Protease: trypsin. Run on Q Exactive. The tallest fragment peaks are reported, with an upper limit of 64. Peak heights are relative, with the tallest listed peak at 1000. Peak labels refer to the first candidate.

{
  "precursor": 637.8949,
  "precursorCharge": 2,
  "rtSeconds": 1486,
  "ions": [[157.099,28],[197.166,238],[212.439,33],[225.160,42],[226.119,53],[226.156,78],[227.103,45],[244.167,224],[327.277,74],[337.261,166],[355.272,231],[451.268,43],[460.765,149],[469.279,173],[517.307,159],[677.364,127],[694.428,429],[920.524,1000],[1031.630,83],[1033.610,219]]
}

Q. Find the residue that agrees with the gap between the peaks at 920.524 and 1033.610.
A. The gap is 113.086, which matches leucine or isoleucine (L/I), residue mass 113.084.

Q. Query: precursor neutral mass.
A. That works out to 1273.775 Da: (m/z − 1.00728) × 2.

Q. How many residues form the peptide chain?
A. It has 11 residues.

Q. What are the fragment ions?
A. 244.167 -> y2 +PK, 469.279 -> y4 +PQ, 694.428 -> y6 +PK, 920.524 -> y8 +PE, 460.765 -> y8^2, 1033.610 -> y9 +L, 517.307 -> y9^2, 355.272 -> b3 +KLL, 1031.630 -> b9, 226.156 -> y2-H2O, 451.268 -> y4-H2O, 225.160 -> b2-NH3, 337.261 -> b3-H2O, 327.277 -> a3, 226.119 -> int. PQ, 227.103 -> int. PE, 677.364 -> int. PEPKPQ

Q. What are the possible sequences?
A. KLLPEPKPQPK, near certain, 99%